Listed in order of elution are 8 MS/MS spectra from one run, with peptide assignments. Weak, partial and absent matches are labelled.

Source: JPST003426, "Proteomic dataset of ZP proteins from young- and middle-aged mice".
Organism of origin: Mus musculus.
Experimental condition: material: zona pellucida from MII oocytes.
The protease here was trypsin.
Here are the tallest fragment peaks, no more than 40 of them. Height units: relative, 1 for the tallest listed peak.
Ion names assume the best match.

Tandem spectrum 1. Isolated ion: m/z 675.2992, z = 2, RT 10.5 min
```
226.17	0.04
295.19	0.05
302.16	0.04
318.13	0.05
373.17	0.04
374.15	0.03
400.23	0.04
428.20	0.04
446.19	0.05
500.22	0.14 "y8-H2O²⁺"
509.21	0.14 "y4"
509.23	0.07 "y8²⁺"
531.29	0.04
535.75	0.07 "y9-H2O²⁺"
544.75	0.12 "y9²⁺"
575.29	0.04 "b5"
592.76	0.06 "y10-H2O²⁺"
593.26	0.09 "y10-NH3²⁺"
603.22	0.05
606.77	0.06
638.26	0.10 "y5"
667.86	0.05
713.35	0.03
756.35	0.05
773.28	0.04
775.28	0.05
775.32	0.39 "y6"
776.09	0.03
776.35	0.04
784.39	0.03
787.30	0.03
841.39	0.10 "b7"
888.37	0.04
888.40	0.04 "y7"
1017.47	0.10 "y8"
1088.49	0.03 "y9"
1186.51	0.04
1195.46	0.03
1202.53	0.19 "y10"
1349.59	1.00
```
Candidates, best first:
1. FNAQ[Deamidated]LHEC[Carbamidomethyl]SSR: 99%
PTMs: deamidation on Q4 and carbamidomethylation on C8; Source protein: Zona pellucida sperm-binding protein 3 (Zp3, P10761); Residues: 91-101; Protein's organism: Mus musculus

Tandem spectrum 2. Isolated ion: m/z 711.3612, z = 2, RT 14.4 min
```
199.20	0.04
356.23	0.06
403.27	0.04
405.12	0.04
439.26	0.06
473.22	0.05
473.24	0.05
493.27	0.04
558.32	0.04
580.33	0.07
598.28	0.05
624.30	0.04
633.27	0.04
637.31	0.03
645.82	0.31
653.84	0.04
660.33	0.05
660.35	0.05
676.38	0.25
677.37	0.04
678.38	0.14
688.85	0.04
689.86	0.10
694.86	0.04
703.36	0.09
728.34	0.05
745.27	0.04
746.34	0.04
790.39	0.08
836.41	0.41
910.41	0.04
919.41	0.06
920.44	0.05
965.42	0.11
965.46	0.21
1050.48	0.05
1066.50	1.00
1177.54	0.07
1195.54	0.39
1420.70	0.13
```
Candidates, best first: unknown

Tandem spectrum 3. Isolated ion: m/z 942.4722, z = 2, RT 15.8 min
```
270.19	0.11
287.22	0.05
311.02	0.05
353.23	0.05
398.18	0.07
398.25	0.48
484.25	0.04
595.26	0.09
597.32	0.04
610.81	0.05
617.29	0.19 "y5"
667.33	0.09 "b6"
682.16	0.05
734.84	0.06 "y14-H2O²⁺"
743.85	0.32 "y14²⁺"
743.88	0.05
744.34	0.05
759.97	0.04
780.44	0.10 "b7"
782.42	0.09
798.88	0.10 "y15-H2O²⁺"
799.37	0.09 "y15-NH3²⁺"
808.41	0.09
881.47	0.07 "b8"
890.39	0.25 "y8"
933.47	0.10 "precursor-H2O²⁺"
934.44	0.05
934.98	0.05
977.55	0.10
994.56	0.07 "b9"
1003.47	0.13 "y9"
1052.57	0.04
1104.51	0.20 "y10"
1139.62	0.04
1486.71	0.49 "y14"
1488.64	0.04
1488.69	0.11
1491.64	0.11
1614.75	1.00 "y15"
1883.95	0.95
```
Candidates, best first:
1. [Carbamidomethyl]-LVQPGDLTLGSEGC[Carbamidomethyl]QPR: 35%
2. other: 65%

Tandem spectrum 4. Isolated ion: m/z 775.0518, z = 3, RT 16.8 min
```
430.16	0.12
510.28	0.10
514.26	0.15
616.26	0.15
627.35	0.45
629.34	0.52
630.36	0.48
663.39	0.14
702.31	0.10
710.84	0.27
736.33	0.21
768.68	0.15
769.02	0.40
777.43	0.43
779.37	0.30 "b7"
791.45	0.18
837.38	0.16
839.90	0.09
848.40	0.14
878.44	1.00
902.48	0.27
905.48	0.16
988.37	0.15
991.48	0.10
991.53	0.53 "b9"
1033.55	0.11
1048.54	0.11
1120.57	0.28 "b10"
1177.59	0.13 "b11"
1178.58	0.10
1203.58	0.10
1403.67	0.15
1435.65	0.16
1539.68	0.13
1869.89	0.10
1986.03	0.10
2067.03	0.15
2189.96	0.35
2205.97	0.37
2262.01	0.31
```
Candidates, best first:
1. GDRSSLYLVEGSGDSSGPSRPAK at M+1: 60%
2. other: 40%

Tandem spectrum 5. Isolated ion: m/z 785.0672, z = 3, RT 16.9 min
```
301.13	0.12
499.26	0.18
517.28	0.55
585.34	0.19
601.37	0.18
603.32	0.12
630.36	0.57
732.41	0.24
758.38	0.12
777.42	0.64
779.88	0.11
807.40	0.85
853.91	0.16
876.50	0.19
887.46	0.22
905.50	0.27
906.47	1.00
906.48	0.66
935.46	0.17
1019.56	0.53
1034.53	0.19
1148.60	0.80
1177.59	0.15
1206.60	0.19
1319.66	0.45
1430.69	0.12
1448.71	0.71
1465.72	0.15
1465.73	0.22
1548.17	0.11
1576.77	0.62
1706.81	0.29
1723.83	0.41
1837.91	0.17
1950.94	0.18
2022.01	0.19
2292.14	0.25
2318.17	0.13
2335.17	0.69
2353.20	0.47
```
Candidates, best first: unidentified

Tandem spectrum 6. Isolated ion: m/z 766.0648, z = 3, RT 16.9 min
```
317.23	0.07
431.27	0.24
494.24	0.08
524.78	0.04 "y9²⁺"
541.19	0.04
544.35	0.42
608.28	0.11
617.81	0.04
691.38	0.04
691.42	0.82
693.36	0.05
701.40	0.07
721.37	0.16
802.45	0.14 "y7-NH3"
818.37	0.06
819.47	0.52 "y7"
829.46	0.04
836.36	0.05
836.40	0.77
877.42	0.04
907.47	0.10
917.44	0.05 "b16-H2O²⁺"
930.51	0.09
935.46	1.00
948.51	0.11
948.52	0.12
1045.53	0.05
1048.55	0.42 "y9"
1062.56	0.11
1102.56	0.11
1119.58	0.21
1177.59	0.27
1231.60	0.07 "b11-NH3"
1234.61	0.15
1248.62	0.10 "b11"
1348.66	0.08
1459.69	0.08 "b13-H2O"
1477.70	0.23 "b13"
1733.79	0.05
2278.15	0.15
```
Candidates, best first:
1. NKDGHINVQELGD[Carbamidomethyl]VM[Oxidation]KQLGK: 20%
2. NKDGH[Carbamidomethyl]INVQELGDVM[Oxidation]KQLGK: 5%
3. [Carbamidomethyl]-NKDGHINVQELGDVM[Oxidation]KQLGK: 5%
4. other: 70%
Same sequence; the site is what is uncertain.

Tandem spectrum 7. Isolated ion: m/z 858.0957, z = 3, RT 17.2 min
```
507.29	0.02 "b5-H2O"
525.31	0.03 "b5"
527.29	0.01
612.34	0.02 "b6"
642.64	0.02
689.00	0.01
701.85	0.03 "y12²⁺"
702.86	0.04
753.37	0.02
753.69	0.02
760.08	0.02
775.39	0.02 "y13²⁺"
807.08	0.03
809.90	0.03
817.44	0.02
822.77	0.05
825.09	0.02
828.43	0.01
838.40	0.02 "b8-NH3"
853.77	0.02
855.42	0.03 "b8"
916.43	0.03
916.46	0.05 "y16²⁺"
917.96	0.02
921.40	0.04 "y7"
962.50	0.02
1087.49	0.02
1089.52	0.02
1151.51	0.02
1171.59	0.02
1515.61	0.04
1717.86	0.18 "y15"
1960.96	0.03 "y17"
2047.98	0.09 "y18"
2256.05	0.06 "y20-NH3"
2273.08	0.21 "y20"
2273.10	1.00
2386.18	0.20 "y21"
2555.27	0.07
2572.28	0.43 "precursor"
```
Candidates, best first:
1. VSLPQSENPAFPGTLIC[Carbamidomethyl]DKDEVR: 90%
PTMs: carbamidomethylation on C17; Source protein: Zona pellucida sperm-binding protein 2 (Zp2, P20239); Residues: 35-57; Protein's organism: Mus musculus

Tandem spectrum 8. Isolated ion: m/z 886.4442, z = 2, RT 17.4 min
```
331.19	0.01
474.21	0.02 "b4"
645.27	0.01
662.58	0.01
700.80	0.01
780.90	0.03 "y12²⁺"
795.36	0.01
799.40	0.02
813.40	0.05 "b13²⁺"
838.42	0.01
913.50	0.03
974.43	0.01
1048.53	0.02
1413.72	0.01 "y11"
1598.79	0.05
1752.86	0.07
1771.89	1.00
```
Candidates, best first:
1. NPFDYLNGE[Carbamidomethyl]YRAKK: 15%
2. NPFDYLNGEYRAK[Carbamidomethyl]K: 15%
3. other: 70%
Same sequence; the site is what is uncertain.